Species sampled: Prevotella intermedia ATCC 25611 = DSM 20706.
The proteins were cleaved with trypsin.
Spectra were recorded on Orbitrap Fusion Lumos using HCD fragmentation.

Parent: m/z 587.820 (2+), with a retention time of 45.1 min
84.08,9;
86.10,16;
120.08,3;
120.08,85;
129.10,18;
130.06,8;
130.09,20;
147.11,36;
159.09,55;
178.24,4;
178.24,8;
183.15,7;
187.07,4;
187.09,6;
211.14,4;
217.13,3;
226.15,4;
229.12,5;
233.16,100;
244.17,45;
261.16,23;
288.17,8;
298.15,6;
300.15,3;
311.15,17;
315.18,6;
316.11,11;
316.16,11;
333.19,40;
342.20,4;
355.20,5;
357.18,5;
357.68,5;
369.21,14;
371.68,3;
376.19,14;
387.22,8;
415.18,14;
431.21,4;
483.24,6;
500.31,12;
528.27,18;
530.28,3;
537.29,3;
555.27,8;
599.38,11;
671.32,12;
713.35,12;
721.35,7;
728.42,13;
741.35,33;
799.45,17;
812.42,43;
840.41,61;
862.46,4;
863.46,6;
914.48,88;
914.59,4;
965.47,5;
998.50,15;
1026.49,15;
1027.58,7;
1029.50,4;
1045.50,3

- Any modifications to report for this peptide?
  Yes, the peptide carries methylation on E8.

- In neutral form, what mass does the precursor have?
  The expression (m/z − 1.00728) × 2 evaluates to 1173.625 Da.

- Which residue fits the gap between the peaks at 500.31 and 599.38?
  gap=99.07; residue=valine (V); residue mass=99.07

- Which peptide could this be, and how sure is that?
  FLDAEVLE(+14.02)PK
ID confidence: 90%
Other possibilities: -

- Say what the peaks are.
  Imm-K-NH3 = 84.08 | Imm-L/I = 86.10 | Imm-F = 120.08 | y1-H2O = 129.10 | y1-NH3 = 130.09 | y1 = 147.11 | int(DA) = 187.07 | y2-H2O = 226.15 | int(LD) = 229.12 | a2 = 233.16 | y2 = 244.17 | b2 = 261.16 | int(LDA) = 300.15 | int(DAE) = 316.11 | int(EVL) = 342.20 | y3-H2O = 369.21 | b3 = 376.19 | y3 = 387.22 | int(DAEV) = 415.18 | y4 = 500.31 | y5 = 599.38 | y6 = 728.42 | y7 = 799.45 | y8 = 914.48

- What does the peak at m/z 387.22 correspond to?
  The peak at m/z 387.22 comes from y3, that is, the last 3 residues (EPK), charge 1+.